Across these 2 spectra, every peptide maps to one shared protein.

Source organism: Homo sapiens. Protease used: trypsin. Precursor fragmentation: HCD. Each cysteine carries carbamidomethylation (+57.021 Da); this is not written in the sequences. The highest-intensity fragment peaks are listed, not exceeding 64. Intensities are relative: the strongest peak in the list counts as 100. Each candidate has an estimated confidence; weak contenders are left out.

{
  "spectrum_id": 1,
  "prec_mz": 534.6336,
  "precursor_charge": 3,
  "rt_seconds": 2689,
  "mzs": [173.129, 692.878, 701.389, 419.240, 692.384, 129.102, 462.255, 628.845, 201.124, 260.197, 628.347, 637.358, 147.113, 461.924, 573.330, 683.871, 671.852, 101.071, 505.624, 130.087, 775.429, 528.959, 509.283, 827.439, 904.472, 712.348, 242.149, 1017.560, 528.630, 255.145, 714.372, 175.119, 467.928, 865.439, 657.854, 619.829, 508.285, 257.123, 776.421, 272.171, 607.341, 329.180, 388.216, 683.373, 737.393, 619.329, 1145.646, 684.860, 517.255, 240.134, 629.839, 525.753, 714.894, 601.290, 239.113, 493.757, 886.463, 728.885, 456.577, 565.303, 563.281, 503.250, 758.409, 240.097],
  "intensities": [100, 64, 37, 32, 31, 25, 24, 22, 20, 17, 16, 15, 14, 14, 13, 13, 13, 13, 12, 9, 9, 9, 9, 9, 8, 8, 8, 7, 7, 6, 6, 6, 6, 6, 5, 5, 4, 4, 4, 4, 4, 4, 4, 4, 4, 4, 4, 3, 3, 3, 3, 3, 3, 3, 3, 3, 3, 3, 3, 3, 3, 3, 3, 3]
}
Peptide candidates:
  SLQQKLETERELK: 99%
Peak labels: 101.07 -> Imm-Q, 129.10 -> y1-18, 130.09 -> y1-17, 147.11 -> y1, 173.13 -> a2, 201.12 -> b2, 242.15 -> internal-LQ, 257.12 -> internal-QQ, 260.20 -> y2, 329.18 -> b3, 388.22 -> y6^2, 467.93 -> y11^3, 505.62 -> y12^3, 509.28 -> y8^2, 528.63 -> precursor-18^3, 528.96 -> precursor-17^3, 573.33 -> y9^2, 628.35 -> y10-18^2, 628.85 -> y10-17^2, 637.36 -> y10^2, 671.85 -> b11^2, 692.38 -> y11-18^2, 692.88 -> y11-17^2, 701.39 -> y11^2, 758.41 -> y6-17, 775.43 -> y6, 886.46 -> y7-18, 904.47 -> y7, 1017.56 -> y8, 1145.65 -> y9

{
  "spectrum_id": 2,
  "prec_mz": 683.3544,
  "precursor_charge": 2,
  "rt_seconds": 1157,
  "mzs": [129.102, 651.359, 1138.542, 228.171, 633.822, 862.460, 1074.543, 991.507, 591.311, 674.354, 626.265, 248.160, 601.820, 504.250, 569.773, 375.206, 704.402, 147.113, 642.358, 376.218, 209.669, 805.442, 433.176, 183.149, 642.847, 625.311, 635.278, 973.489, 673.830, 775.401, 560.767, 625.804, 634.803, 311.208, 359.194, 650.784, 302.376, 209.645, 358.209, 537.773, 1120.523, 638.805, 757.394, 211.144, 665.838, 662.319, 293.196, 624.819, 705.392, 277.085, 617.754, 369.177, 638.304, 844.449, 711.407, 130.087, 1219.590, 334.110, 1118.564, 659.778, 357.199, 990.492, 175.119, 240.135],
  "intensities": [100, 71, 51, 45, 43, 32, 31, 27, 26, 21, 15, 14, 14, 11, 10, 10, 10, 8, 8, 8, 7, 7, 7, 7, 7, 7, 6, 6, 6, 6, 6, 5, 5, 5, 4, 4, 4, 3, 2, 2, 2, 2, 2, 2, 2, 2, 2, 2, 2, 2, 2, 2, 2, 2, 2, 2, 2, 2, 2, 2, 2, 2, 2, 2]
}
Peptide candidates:
  VKM(+15.99)EGTISQQTK: 99%
Peak labels: 129.10 -> y1-18, 130.09 -> y1-17, 147.11 -> y1, 211.14 -> b2-17, 228.17 -> b2, 248.16 -> y2, 277.09 -> internal-M(+15.99)E, 311.21 -> b3-64, 334.11 -> internal-M(+15.99)EG, 357.20 -> b3-18, 358.21 -> y3-18, 359.19 -> y3-17, 375.21 -> b3, 376.22 -> y3, 504.25 -> b4, 537.77 -> y10-64^2, 560.77 -> y10-18^2, 569.77 -> y10^2, 591.31 -> y5, 601.82 -> y11-64^2, 624.82 -> y11-18^2, 625.31 -> y11-17^2, 633.82 -> y11^2, 651.36 -> precursor-64^2, 662.32 -> b6, 674.35 -> precursor-18^2, 711.41 -> b7-64, 757.39 -> b7-18, 775.40 -> b7, 805.44 -> y7, 844.45 -> y8-18, 862.46 -> y8, 973.49 -> y9-18, 990.49 -> b9, 991.51 -> y9, 1074.54 -> y10-64, 1120.52 -> y10-18, 1138.54 -> y10, 1219.59 -> b11

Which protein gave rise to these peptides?
Citron Rho-interacting kinase (CIT, O14578).